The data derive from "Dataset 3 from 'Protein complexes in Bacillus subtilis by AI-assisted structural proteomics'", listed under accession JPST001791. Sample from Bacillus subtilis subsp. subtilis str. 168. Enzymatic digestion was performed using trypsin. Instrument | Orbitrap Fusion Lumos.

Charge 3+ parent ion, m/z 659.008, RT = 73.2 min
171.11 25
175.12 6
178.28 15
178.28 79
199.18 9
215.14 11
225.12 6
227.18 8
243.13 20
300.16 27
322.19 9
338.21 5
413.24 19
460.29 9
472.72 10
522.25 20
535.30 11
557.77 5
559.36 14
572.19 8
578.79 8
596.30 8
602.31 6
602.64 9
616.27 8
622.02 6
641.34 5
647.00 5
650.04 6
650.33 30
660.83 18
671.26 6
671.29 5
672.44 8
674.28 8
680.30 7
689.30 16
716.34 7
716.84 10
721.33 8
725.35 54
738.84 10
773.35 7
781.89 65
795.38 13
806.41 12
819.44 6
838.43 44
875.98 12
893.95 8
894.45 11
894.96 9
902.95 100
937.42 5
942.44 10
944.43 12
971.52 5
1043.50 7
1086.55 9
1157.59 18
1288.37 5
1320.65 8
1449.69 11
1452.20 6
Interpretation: GIELIEYADTYMLSTKK
ID confidence: 99%
Share of listed intensity explained: 53%
Cleavages seen: 8 of 16
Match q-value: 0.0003
Protein: Segregation and condensation protein B (scpB, P35155)
Position in protein: 57-73
Organism: Bacillus subtilis
Observed mass: 1974.002 Da
Residues the ladder does not order: G1-I2, T10-K17
Peak labels: y8 at 971.52; y9 at 1086.55; y10 at 1157.59; y11 at 1320.65; y11++ at 660.83; y12 at 1449.69; y12++ at 725.35; y13++ at 781.89; y14++ at 838.43; y15++ at 902.95; y15+++ at 602.31; b2 at 171.11; b3 at 300.16; b4 at 413.24; y12-H2O++ at 716.34; y15-H2O++ at 893.95; y15-NH3++ at 894.45; internal-LI-CO at 199.18; internal-IE-CO at 215.14; internal-IE-H2O at 225.12; internal-LI at 227.18; internal-IE at 243.13; y15+++ iso1 at 602.64; y12-H2O++ iso1 at 716.84
Apparently also in the isolation window: AHIMDFGIDSSQLVALTR (3+), giving y1 at 175.12; b3 at 322.19; y4 at 460.29; y5 at 559.36; y6 at 672.44